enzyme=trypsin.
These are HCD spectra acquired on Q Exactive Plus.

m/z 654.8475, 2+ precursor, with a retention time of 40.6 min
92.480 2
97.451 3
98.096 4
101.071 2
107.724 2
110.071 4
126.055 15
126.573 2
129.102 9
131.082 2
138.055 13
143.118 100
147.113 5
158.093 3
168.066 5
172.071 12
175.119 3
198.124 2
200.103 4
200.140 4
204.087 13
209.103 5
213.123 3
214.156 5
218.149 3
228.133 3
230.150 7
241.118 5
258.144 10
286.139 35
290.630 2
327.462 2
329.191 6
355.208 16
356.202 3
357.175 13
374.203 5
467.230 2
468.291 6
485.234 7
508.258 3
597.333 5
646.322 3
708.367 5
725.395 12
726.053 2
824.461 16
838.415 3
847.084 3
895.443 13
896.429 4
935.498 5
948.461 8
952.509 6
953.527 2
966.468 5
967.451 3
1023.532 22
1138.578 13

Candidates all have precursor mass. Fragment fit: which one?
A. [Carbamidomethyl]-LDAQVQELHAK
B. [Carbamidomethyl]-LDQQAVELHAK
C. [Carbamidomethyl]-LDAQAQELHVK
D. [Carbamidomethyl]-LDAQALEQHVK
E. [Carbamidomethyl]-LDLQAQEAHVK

A.

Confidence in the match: 90%
Assignments: 147.113 [y_1] | 218.149 [y_2] | 355.208 [y_3] | 468.291 [y_4] | 597.333 [y_5] | 725.395 [y_6] | 824.461 [y_7] | 952.509 [y_8] | 1138.578 [y_10] | 286.139 [b_2] | 357.175 [b_3] | 485.234 [b_4] | 129.102 [y_1-H2O] | 200.140 [y_2-H2O] | 708.367 [y_6-NH3] | 935.498 [y_8-NH3] | 143.118 [a_1] | 258.144 [a_2] | 200.103 [int. AQ] | 209.103 [int. HA] | 228.133 [int. QV] | 101.071 [Q immonium] | 110.071 [H immonium]